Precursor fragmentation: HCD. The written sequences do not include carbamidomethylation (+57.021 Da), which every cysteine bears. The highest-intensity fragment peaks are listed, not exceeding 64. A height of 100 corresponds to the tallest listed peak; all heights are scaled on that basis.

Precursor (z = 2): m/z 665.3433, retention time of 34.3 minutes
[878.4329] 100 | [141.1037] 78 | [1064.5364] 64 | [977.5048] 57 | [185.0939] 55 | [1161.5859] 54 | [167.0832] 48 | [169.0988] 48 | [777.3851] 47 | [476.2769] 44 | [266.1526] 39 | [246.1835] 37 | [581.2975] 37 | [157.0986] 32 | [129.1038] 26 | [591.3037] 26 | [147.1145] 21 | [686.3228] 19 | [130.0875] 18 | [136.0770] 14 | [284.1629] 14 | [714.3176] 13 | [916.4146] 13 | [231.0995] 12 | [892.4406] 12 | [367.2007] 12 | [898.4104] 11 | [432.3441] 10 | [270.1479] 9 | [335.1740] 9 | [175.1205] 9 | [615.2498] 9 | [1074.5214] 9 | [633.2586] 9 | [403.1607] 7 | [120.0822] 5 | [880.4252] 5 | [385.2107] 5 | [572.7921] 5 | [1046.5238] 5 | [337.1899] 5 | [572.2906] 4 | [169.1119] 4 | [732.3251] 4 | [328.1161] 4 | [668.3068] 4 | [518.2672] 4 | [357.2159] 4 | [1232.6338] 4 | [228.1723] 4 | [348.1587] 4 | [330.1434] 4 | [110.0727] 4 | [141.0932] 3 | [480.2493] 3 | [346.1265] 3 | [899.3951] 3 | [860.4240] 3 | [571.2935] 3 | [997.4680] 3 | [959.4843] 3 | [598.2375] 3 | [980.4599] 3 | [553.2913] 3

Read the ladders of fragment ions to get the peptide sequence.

The precursor has m/z 665.3433 and charge 2+, which gives a neutral mass of 1328.672 Da.

The y series is read from the C-terminus and starts from water plus a proton (19.018):
y1 147.1145: +128.0967 = K
y2 246.1835: +99.0690 = V
y4 476.2769: +230.0934 = a gap that fits E + T, or M + V (order open)
y5 591.3037: +115.0268 = D
y6 777.3851: +186.0814 = W
y7 878.4329: +101.0478 = T
y8 977.5048: +99.0719 = V
y9 1064.5364: +87.0316 = S
y10 1161.5859: +97.0495 = P
y11 1232.6338: +71.0479 = A
From the final y ion to the full peptide (MH+): 97.05 = P

The b-ion series, read from the N-terminus, with a start of 1.007 (one proton):
b2 169.0988: +168.0915 = a gap that fits A + P (order open)
b3 266.1526: +97.0538 = P

Reading, N- to C-terminus: PAPSVTWD{230.0934}VK (unresolved stretches are given as masses).

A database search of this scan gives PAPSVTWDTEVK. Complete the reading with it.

TE accounts for the 230.0934 gap (calc. 230.090).
Peptide mass: 1328.661 Da (calculated).

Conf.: very strong
Identified fragments:
m/z 147.1145: y1
m/z 246.1835: y2
m/z 476.2769: y4
m/z 591.3037: y5
m/z 777.3851: y6
m/z 878.4329: y7
m/z 977.5048: y8
m/z 1064.5364: y9
m/z 1161.5859: y10
m/z 581.2975: y10 2+
m/z 1232.6338: y11
m/z 169.0988: b2
m/z 266.1526: b3
m/z 129.1038: y1-H2O
m/z 130.0875: y1-NH3
m/z 228.1723: y2-H2O
m/z 357.2159: y3-H2O
m/z 860.4240: y7-H2O
m/z 959.4843: y8-H2O
m/z 480.2493: y8-H2O 2+
m/z 1046.5238: y9-H2O
m/z 572.2906: y10-H2O 2+
m/z 335.1740: b4-H2O
m/z 141.1037: a2
m/z 157.0986: PS-CO internal
m/z 167.0832: PS-H2O internal
m/z 185.0939: PS internal
m/z 231.0995: TE internal
m/z 284.1629: PSV internal
m/z 328.1161: DTE-H2O internal
m/z 346.1265: DTE internal
m/z 385.2107: PSVT internal
m/z 571.2935: PSVTW internal
m/z 686.3228: PSVTWD internal
m/z 572.7921: y10-H2O 2+ isotope